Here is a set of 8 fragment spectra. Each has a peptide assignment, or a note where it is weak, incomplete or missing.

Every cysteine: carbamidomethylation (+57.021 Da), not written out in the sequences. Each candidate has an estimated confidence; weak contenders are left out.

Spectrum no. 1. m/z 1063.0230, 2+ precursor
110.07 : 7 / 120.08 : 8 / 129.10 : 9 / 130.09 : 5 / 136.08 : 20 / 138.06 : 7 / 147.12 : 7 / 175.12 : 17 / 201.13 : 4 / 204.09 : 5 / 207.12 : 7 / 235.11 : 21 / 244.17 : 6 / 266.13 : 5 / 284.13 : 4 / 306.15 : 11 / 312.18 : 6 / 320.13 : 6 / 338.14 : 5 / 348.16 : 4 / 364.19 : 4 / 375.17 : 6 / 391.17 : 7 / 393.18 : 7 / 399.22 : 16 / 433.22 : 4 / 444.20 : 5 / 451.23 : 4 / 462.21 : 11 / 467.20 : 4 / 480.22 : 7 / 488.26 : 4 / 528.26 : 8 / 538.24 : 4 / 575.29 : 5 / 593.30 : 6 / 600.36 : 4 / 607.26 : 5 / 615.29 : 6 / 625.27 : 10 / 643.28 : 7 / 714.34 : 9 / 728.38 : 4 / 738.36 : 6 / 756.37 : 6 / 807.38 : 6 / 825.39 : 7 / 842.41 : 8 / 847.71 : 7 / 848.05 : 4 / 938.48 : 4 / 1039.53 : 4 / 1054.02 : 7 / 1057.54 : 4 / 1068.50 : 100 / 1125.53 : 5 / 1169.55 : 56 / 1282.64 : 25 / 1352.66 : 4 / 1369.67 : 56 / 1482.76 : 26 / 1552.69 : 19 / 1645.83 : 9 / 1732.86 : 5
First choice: YAASSYLSLTPEQWKSHR via the M+1 peak
Reliability: 65%
Could also be: YAASSYLSLTPEQ[+0.9840]WKSHR (25%)
Either deamidation, or the instrument picked a heavier isotope.
Assignments for the leading candidate: {"110.07": "imm H", "136.08": "imm Y", "175.12": "y1", "207.12": "a2", "235.11": "b2", "306.15": "b3", "312.18": "y2", "320.13": "SSY-H2O internal", "338.14": "SSY internal", "364.19": "SYL internal", "375.17": "b4-H2O", "393.18": "b4", "399.22": "y3", "444.20": "EQW internal", "451.23": "SSYL internal", "462.21": "b5-H2O", "480.22": "b5", "615.29": "a6", "625.27": "b6-H2O", "643.28": "b6", "728.38": "a7", "738.36": "b7-H2O", "756.37": "b7", "825.39": "b8-H2O", "938.48": "b9-H2O", "1039.53": "b10-H2O", "1057.54": "b10"}

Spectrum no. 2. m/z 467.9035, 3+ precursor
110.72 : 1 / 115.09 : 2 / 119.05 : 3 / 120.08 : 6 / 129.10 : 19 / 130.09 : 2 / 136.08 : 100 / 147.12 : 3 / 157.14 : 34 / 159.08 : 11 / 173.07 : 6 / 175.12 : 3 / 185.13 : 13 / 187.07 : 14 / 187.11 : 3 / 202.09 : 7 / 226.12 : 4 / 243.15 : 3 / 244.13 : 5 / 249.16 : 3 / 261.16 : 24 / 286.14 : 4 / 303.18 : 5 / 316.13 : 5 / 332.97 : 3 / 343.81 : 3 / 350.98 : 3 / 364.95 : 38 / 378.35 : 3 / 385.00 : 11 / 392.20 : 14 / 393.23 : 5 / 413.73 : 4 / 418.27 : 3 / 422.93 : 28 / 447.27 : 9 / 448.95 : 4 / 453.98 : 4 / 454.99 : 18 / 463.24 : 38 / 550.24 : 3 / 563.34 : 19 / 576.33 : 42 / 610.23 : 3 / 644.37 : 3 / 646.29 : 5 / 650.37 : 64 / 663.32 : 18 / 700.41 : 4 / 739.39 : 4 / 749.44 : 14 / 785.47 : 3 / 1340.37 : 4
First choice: AINSNYYLAMNK
Reliability: 99%
Assignments: {"129.10": "y1-H2O", "130.09": "y1-NH3", "136.08": "imm Y", "147.12": "y1", "157.14": "a2", "185.13": "b2", "202.09": "NS internal", "243.15": "y2-H2O", "244.13": "y2-NH3", "261.16": "y2", "316.13": "NSN internal", "392.20": "y3", "463.24": "y4", "576.33": "y5", "646.29": "b6-NH3", "663.32": "b6", "739.39": "y6"}

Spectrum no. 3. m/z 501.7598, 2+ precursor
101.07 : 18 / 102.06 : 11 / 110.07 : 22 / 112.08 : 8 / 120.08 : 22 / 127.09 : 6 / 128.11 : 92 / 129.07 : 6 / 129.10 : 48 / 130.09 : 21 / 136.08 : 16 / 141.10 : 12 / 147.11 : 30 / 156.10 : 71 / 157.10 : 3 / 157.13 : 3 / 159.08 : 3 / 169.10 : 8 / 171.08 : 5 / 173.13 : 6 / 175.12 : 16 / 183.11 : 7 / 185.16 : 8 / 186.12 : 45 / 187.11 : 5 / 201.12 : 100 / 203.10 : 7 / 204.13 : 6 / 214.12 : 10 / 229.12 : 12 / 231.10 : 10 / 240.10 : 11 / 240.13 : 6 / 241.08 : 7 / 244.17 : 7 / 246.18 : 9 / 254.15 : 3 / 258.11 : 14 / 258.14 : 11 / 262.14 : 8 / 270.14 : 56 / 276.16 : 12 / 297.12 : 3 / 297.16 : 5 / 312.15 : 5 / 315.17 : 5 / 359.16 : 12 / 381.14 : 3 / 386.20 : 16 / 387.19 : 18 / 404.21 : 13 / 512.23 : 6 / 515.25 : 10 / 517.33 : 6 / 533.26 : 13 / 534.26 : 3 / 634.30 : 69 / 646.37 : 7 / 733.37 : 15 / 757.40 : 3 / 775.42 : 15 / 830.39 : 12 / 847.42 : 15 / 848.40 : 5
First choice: [+42.0106]-LNVTEQEK
Reliability: 99%
Assignments: {"101.07": "imm Q", "102.06": "imm E", "128.11": "a1", "129.10": "y1-H2O", "130.09": "y1-NH3", "147.11": "y1", "156.10": "b1", "173.13": "VT-CO internal", "183.11": "VT-H2O internal", "186.12": "NV-CO internal", "201.12": "VT internal", "203.10": "TE-CO internal", "214.12": "NV internal", "231.10": "TE internal", "240.10": "EQ-H2O internal", "258.11": "EQ internal", "258.14": "y2-H2O", "270.14": "b2", "276.16": "y2", "297.16": "NVT-H2O internal", "315.17": "NVT internal", "359.16": "TEQ internal", "386.20": "y3-H2O", "387.19": "y3-NH3", "404.21": "y3", "515.25": "y4-H2O", "634.30": "y5", "733.37": "y6", "830.39": "y7-NH3", "847.42": "y7"}

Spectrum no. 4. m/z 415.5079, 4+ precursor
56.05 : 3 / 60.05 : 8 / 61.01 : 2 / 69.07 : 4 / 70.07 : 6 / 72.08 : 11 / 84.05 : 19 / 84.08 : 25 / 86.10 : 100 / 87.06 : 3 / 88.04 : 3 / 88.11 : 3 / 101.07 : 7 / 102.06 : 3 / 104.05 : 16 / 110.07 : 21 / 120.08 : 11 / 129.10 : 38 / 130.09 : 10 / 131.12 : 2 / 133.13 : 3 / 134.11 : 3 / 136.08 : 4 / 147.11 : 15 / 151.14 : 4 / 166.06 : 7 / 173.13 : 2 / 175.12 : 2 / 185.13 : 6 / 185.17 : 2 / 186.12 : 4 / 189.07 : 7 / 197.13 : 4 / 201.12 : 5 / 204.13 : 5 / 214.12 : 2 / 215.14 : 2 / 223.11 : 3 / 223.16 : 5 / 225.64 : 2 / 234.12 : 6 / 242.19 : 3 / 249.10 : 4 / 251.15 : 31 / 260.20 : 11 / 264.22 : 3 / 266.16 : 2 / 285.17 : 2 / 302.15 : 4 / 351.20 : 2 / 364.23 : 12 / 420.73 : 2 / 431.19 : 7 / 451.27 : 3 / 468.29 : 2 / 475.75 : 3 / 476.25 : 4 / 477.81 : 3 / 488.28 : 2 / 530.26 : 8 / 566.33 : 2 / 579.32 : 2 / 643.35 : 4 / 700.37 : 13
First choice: LKNVIHKIFSKFGK
Reliability: 90%
Assignments: {"60.05": "imm S", "72.08": "imm V", "84.08": "imm K-NH3", "86.10": "imm L/I", "87.06": "imm N", "110.07": "imm H", "120.08": "imm F", "129.10": "y1-H2O", "130.09": "y1-NH3", "147.11": "y1", "186.12": "y2-H2O", "204.13": "y2", "242.19": "b2", "351.20": "y3", "566.33": "y5"}

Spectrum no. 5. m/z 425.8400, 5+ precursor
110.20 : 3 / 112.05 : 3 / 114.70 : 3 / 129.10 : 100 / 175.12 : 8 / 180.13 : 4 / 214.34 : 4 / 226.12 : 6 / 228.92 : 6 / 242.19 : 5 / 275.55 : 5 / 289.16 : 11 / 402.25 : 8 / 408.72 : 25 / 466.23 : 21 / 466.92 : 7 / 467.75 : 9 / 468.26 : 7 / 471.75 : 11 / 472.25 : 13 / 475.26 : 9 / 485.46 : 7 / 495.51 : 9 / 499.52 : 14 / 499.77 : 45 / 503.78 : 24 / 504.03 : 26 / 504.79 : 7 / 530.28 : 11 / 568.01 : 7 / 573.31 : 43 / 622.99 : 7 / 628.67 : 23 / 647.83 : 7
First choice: IKEDRPITIKDDKGNLNR
Reliability: 90%
Assignments: {"175.12": "y1", "242.19": "b2", "289.16": "y2", "402.25": "y3", "408.72": "y7++", "466.23": "y8++", "530.28": "y9++", "573.31": "y5", "628.67": "y16+++"}

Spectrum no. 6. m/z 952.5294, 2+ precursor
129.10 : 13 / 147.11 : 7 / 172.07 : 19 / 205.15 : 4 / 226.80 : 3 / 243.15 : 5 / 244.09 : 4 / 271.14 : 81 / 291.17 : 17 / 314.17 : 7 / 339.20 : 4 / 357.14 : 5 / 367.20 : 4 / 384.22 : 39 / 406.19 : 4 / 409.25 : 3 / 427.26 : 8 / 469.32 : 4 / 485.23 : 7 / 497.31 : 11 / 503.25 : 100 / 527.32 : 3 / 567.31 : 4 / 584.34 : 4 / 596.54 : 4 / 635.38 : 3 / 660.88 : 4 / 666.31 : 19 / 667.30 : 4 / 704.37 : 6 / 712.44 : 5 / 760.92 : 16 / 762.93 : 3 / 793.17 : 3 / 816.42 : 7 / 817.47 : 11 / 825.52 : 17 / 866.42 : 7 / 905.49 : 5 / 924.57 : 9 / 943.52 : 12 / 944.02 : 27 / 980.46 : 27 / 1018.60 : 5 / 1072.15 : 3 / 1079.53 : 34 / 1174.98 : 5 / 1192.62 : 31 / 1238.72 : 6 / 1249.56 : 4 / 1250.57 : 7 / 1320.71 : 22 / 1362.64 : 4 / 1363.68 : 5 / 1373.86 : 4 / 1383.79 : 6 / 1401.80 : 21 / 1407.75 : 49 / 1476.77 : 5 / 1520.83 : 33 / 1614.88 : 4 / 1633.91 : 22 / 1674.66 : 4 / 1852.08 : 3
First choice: NGVILSKLVNSLYPDGSK
Reliability: 99%
Assignments: {"129.10": "y1-H2O", "147.11": "y1", "172.07": "b2", "243.15": "a3", "271.14": "b3", "291.17": "y3", "357.14": "PDGS internal", "367.20": "b4-NH3", "384.22": "b4", "406.19": "y4", "485.23": "y5-H2O", "497.31": "b5", "503.25": "y5", "567.31": "b6-NH3", "584.34": "b6", "666.31": "y6", "704.37": "y13++", "712.44": "b7", "760.92": "y14++", "817.47": "y15++", "825.52": "b8", "866.42": "y8", "924.57": "b9", "943.52": "p-H2O++", "944.02": "p-NH3++", "980.46": "y9", "1079.53": "y10", "1192.62": "y11", "1320.71": "y12", "1383.79": "b13-H2O", "1401.80": "b13", "1407.75": "y13", "1520.83": "y14", "1633.91": "y15"}

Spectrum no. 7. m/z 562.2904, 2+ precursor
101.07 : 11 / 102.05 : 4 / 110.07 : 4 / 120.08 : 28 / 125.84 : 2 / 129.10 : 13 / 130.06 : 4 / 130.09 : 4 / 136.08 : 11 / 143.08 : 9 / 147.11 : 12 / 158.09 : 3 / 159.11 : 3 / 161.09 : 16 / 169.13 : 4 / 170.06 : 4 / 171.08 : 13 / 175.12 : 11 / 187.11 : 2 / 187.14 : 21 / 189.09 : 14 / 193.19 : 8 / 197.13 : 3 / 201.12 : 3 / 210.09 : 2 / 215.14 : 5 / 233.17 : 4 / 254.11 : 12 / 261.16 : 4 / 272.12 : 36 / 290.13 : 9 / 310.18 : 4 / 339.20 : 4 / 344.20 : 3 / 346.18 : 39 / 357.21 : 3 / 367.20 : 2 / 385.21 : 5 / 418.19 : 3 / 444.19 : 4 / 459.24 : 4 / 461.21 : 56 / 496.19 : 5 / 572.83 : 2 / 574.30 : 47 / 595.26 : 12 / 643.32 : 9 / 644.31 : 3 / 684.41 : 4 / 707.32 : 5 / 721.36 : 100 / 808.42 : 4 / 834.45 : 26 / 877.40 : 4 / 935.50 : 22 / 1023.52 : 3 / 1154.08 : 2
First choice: TSTIFLN[+0.9840]GNR
Reliability: 98%
Assignments: {"120.08": "imm F", "158.09": "y1-NH3", "161.09": "a2", "171.08": "b2-H2O", "175.12": "y1", "187.14": "TI-CO internal", "189.09": "b2", "197.13": "TI-H2O internal", "215.14": "TI internal", "233.17": "IF-CO internal", "261.16": "IF internal", "272.12": "b3-H2O", "290.13": "b3", "346.18": "y3", "385.21": "b4-H2O", "444.19": "y4-NH3", "459.24": "y8-H2O++", "461.21": "y4", "574.30": "y5", "721.36": "y6", "834.45": "y7", "935.50": "y8"}

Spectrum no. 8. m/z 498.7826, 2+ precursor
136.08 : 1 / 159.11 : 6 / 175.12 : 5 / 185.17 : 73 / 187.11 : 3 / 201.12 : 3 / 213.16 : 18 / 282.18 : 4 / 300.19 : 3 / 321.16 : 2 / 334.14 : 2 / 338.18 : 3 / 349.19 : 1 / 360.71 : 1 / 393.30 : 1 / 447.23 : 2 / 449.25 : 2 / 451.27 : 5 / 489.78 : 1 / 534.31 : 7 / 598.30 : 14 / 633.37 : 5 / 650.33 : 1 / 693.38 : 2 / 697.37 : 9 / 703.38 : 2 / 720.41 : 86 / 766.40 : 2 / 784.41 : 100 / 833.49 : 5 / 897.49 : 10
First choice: VISVM[+15.9949]LYR
Reliability: 99%
Assignments: {"136.08": "imm Y", "159.11": "SV-CO internal", "175.12": "y1", "185.17": "a2", "187.11": "SV internal", "201.12": "IS internal", "213.16": "b2", "282.18": "b3-H2O", "300.19": "b3", "321.16": "y2-NH3", "334.14": "SVM[+15.9949] internal", "338.18": "y2", "349.19": "y5++", "447.23": "ISVM[+15.9949] internal", "449.25": "y7++", "451.27": "y3", "489.78": "p-H2O++", "534.31": "y4-CH4SO", "598.30": "y4", "633.37": "y5-CH4SO", "697.37": "y5", "720.41": "y6-CH4SO", "766.40": "y6-H2O", "784.41": "y6", "833.49": "y7-CH4SO", "897.49": "y7"}

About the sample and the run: Sample origin: Homo sapiens. Peptides were generated by digestion with trypsin. MS2 fragmentation method: HCD.